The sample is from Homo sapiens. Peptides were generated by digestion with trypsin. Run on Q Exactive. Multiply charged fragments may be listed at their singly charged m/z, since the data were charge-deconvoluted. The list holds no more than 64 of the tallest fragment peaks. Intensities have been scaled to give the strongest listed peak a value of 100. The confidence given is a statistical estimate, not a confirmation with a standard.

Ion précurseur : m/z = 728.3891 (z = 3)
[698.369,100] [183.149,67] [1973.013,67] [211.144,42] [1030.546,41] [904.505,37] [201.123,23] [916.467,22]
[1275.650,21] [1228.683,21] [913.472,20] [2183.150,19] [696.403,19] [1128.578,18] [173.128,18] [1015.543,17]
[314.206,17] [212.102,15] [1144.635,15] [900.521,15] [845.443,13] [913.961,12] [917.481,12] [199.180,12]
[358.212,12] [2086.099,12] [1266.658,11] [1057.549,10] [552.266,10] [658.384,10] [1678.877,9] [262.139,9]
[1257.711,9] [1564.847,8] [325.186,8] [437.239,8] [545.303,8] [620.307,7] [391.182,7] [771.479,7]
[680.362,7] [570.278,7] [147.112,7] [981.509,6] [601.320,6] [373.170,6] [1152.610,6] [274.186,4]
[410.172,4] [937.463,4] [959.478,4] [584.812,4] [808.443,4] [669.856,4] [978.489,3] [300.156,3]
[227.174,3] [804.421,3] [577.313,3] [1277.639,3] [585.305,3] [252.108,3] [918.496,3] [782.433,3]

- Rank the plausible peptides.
  - PLFFDLALNHVAFPPLEDK | 0.99

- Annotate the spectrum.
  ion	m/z
y1	147.112
a2	183.149
b2	211.144
int. NH	252.108
y2	262.139
int. DLA	300.156
b3	358.212
y3-H2O	373.170
y3	391.182
int. FFD	410.172
int. PPLE	437.239
int. PPLED	552.266
b10++	584.812
y5	601.320
b5	620.307
b12++	669.856
y6-H2O	680.362
y6	698.369
y14++	782.433
b7	804.421
y7	845.443
y16++	913.472
y8	916.467
y17-NH3++	978.489
y9	1015.543
y10	1152.610
y11	1266.658
b14-H2O	1564.847
y15	1678.877
y17	1973.013
y18	2086.099
precursor	2183.150

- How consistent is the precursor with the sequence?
  Computed m/z 728.3894, giving -0.4 ppm error.